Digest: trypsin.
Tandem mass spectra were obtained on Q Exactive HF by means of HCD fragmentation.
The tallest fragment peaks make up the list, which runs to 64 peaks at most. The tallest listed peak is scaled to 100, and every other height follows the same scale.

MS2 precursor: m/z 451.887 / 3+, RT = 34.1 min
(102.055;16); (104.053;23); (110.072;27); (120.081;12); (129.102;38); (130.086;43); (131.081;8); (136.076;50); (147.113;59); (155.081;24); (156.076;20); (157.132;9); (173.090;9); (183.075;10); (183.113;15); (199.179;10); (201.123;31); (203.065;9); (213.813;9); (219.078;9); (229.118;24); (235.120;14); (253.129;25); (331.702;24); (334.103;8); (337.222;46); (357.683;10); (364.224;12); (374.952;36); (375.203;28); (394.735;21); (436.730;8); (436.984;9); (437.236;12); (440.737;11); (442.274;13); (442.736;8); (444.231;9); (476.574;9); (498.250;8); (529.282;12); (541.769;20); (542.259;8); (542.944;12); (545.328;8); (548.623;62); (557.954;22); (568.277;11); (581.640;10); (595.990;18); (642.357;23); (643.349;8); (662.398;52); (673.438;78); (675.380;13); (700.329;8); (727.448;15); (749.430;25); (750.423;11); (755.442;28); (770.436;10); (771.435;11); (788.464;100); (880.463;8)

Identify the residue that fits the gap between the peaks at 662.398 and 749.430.
The gap amounts to 87.032; the matching residue is serine (S) at residue mass 87.032.

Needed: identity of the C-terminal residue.
K, that is, lysine.

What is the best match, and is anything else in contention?
EAASDMSPYVRK
Assignment confidence: 99%

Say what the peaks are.
102.06 a1, 104.05 imm M, 129.10 y1-H2O, 130.09 y1-NH3, 136.08 imm Y, 147.11 y1, 173.09 a2, 183.08 b2-H2O, 331.70 y5^2+, 334.10 internal-SDM, 440.74 y7^2+, 498.25 y8^2+, 541.77 y9^2+, 568.28 y10-H2O^2+, 662.40 y5, 749.43 y6, 880.46 y7